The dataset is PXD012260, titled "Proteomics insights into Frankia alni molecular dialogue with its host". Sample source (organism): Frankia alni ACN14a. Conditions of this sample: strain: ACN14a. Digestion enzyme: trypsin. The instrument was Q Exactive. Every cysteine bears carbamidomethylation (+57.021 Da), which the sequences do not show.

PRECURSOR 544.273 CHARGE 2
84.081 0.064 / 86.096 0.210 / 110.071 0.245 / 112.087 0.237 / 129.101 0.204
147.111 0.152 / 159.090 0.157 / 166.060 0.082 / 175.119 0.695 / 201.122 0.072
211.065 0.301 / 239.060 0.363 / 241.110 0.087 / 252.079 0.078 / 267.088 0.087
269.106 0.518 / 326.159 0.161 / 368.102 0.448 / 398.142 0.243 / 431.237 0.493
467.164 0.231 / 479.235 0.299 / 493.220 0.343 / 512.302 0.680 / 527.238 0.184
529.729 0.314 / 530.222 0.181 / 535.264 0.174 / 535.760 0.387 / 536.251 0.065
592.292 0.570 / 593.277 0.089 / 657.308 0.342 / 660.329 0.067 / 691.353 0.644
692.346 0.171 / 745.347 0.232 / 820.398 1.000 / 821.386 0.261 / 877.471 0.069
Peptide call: WRAQDAANR
How sure: highly likely
Intensity explained: 26%
Cleavages seen: 3 of 8
Protein: Uncharacterized protein (FRAAL3545, Q0RJX2)
Position in protein: 348-356
Organism: Frankia alni
Order taken from the database: W1-R2, A3-D5, A6-N8
Explained peaks:
112.087  imm. R-NH3
159.090  imm. W
175.119  y1
326.159  b2-NH3
431.237  y4
535.264  parent-H2O^2+
535.760  parent-NH3^2+
657.308  b5
745.347  y7